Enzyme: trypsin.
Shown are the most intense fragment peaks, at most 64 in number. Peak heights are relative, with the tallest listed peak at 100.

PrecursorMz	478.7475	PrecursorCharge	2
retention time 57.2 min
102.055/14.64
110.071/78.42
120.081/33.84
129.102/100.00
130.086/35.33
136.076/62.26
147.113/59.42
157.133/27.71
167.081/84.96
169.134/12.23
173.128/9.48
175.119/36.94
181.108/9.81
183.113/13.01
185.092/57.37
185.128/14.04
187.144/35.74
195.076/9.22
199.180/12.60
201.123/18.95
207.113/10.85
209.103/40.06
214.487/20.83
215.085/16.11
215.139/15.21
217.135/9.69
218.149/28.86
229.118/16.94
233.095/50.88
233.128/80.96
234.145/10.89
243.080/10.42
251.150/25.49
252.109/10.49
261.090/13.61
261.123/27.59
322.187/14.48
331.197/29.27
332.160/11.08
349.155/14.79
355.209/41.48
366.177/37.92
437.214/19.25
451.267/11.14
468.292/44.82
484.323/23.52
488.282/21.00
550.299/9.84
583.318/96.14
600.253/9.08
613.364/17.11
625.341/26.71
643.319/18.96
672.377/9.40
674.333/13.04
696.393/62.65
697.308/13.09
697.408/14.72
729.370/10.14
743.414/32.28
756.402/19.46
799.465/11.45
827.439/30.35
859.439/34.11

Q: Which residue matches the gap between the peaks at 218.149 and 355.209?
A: The peaks are 137.060 apart, matching histidine (H) with residue mass 137.059.

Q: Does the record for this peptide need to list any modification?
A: Nope.

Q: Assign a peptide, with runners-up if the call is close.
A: EMIDLHAK
P(correct): 0.99

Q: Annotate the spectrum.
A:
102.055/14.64 a1
110.071/78.42 Imm-H
120.081/33.84 n/a
129.102/100.00 y1-18
130.086/35.33 y1-17
136.076/62.26 n/a
147.113/59.42 y1
157.133/27.71 n/a
167.081/84.96 n/a
169.134/12.23 n/a
173.128/9.48 n/a
175.119/36.94 n/a
181.108/9.81 n/a
183.113/13.01 n/a
185.092/57.37 n/a
185.128/14.04 n/a
187.144/35.74 n/a
195.076/9.22 n/a
199.180/12.60 n/a
201.123/18.95 y2-17
207.113/10.85 n/a
209.103/40.06 n/a
214.487/20.83 n/a
215.085/16.11 n/a
215.139/15.21 n/a
217.135/9.69 n/a
218.149/28.86 y2
229.118/16.94 n/a
233.095/50.88 a2
233.128/80.96 n/a
234.145/10.89 n/a
243.080/10.42 b2-18
251.150/25.49 n/a
252.109/10.49 n/a
261.090/13.61 b2
261.123/27.59 n/a
322.187/14.48 int. LHA
331.197/29.27 n/a
332.160/11.08 n/a
349.155/14.79 n/a
355.209/41.48 y3
366.177/37.92 int. DLH
437.214/19.25 int. DLHA
451.267/11.14 y4-17
468.292/44.82 y4
484.323/23.52 n/a
488.282/21.00 n/a
550.299/9.84 n/a
583.318/96.14 y5
600.253/9.08 n/a
613.364/17.11 n/a
625.341/26.71 n/a
643.319/18.96 n/a
672.377/9.40 n/a
674.333/13.04 n/a
696.393/62.65 n/a
697.308/13.09 n/a
697.408/14.72 n/a
729.370/10.14 n/a
743.414/32.28 n/a
756.402/19.46 n/a
799.465/11.45 n/a
827.439/30.35 y7
859.439/34.11 n/a

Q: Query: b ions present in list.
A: b2.

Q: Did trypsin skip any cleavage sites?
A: No site was missed.